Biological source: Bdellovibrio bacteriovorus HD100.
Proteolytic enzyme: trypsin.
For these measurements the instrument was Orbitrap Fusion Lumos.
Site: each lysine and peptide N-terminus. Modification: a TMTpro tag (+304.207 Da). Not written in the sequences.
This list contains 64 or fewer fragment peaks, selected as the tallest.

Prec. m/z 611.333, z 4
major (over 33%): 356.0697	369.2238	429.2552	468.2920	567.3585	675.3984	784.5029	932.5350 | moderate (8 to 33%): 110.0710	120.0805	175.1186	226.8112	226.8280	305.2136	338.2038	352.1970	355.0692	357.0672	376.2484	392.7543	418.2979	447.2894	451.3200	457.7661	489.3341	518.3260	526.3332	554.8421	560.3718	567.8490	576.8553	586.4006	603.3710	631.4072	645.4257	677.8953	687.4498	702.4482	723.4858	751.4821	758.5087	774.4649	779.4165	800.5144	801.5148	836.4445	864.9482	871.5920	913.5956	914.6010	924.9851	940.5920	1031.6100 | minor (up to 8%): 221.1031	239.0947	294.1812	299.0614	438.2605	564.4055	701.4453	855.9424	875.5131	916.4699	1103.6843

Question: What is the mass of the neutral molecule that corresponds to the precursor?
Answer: Neutral mass = 4 × (m/z − 1.00728) = 2441.303 Da.

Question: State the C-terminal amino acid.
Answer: That is arginine (R).

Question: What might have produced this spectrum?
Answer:
1) LIGGLIMTHSDDNGFVVPPR [99%]

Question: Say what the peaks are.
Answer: y1 = 175.1186 | y3 = 369.2238 | y4 = 468.2920 | y5 = 567.3585 | b1 = 418.2979 | b4 = 645.4257 | b5 = 758.5087 | b6 = 871.5920 | b8 = 1103.6843 | b12 2+ = 779.4165 | b13 2+ = 836.4445 | b14 2+ = 864.9482 | y3-NH3 = 352.1970 | b14-H2O 2+ = 855.9424 | internal VPP = 294.1812 | immonium H = 110.0710 | immonium F = 120.0805 | intact tag = 305.2136